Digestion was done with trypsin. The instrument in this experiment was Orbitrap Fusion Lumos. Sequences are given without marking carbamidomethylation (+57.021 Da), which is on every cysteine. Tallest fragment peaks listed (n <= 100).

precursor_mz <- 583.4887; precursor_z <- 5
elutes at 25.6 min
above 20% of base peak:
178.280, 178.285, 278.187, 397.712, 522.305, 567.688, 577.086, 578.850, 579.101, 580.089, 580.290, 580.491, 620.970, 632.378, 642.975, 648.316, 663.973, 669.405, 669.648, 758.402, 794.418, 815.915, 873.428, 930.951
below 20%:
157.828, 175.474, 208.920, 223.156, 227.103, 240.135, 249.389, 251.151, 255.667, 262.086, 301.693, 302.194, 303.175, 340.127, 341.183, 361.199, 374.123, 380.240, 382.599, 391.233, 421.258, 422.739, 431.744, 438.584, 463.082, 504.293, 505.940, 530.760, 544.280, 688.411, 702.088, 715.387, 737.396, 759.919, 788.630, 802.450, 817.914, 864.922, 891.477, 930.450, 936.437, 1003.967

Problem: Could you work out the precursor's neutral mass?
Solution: Taking the proton mass 1.00728 off the m/z and then multiplying by 5 gives 2912.407 Da.

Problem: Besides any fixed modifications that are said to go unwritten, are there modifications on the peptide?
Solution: Yes. Modification(s): oxidation on M10.

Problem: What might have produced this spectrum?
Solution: {"HLLGTTNGLM(ox)NDDSDSIRPEEIKWR": 0.99}

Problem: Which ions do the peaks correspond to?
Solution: 223.156 (a2+) | 251.151 (b2+) | 301.693 (y4++) | 303.175 (b6-H2O++) | 361.199 (y2+) | 397.712 (b8++) | 421.258 (b4+) | 438.584 (y10+++) | 504.293 (b5-H2O+) | 505.940 (y12+++) | 522.305 (b5+) | 544.280 (y13+++) | 580.089 (parent-NH3^5) | 580.290 (parent-NH3^5 13C) | 580.491 (parent-NH3^5 13C2) | 669.648 (y16+++) | 737.396 (b7+) | 758.402 (y12++) | 794.418 (b8+) | 815.915 (y13++) | 864.922 (y14-NH3++) | 873.428 (y14++) | 930.450 (y15++) | 930.951 (y15++ 13C) | 1003.967 (y16++)

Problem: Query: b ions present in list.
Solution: b2, b4, b5, b7 and b8.

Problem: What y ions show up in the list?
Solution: y2, y4, y10, y12, y13, y14, y15 and y16.

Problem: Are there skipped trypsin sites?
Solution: missed=1; after K23.